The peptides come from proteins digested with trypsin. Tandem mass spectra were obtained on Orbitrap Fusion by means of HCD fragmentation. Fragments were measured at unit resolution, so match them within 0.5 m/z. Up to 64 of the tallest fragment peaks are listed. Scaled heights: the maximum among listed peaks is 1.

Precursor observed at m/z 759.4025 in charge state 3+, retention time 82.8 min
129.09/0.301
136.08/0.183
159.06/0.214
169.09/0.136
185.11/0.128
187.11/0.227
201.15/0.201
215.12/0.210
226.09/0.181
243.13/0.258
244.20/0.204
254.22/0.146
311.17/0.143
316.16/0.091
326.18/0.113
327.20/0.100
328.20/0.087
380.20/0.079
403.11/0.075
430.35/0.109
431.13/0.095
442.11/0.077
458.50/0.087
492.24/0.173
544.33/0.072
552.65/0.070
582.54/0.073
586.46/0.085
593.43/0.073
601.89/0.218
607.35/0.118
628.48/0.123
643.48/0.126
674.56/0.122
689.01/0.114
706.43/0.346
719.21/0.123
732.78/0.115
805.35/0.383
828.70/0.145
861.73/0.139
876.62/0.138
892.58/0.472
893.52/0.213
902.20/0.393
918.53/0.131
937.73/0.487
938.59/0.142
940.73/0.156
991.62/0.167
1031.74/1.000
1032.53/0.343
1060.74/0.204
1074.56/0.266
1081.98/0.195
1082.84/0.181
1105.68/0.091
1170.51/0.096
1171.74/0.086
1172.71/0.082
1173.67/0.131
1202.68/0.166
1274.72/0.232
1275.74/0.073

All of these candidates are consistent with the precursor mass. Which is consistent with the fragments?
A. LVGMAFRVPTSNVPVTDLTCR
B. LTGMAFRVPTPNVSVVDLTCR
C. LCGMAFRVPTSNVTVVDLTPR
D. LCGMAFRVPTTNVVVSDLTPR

The answer is B, LTGMAFRVPTPNVSVVDLTCR. The b and y ion matches total 6 for A, 21 for B, 4 for C and 2 for D.

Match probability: 99%
Fragment assignments: 187.11 a(2), 215.12 b(2), 254.22 b(3)-H2O, 380.20 b(7)-H2O²⁺, 403.11 b(4), 492.24 y(4), 544.33 y(10)-H2O²⁺, 552.65 y(15)³⁺, 586.46 b(11)²⁺, 601.89 y(11)²⁺ or y(16)³⁺, 607.35 y(5), 643.48 b(12)²⁺ or y(12)-H2O²⁺, 706.43 y(6), 805.35 y(7), 828.70 y(15)²⁺, 876.62 b(8), 892.58 y(8), 893.52 y(8) 13C, 902.20 y(16)²⁺, 937.73 y(17)²⁺, 940.73 b(18)-H2O²⁺, 991.62 y(9), 1031.74 y(19)²⁺, 1074.56 b(10), 1081.98 y(20)²⁺, 1105.68 y(10), 1202.68 y(11)